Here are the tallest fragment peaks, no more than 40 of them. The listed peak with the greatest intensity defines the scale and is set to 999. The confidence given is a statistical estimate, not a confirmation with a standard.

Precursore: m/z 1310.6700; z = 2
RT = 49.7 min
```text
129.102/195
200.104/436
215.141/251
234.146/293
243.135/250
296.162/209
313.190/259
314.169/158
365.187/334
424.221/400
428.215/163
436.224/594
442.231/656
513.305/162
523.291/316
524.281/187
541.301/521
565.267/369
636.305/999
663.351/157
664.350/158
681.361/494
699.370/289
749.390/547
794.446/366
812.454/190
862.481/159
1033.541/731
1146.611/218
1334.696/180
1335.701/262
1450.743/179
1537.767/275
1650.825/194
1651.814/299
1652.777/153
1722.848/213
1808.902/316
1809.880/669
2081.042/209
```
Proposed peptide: EIAQVGTISANSDSTIGNIIAEAMSK
Match confidence: near certain
Next best: none
Modifications: none | Calculated monoisotopic mass: 2619.3062 Da | Precursor error: +7.4 ppm | Explained intensity: 74% | Bond coverage: 15 of 25 | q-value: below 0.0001 | Protein: Chaperonin GroEL (groEL, Q72AL6) | Protein's organism: Nitratidesulfovibrio vulgaris | Measured neutral mass: 2619.325 Da | Residues whose order the peaks leave open: E1-I2, G6-T7, S9-D13, S14-I16, G17-N18, S25-K26
Peak annotations: y2+ at 234.146, y3+ at 365.187, y4+ at 436.224, y5+ at 565.267, y6+ at 636.305, y7+ at 749.390, y8+ at 862.481, y10+ at 1033.541, y13+ at 1334.696, b2+ at 243.135, b3+ at 314.169, b4+ at 442.231, b5+ at 541.301, b7+ at 699.370, b8+ at 812.454, y1-H2O+ at 129.102, b3-H2O+ at 296.162, b4-H2O+ at 424.221, b5-H2O+ at 523.291, b7-H2O+ at 681.361, b8-H2O+ at 794.446, a2+ at 215.141, a5+ at 513.305, internal-AQ at 200.104, internal-IAQ at 313.190, y13+ iso1 at 1335.701

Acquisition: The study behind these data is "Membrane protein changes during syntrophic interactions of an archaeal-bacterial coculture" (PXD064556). The study covers Nitratidesulfovibrio vulgaris str. Hildenborough and Methanococcus maripaludis S2. Experimental condition: material: whole cells; medium: CCMA medium, anaerobic, 37 °C; time: stationary phase. The proteins were cleaved with trypsin. The mass spectrometer used was Orbitrap Exploris 480, with HCD as the fragmentation method.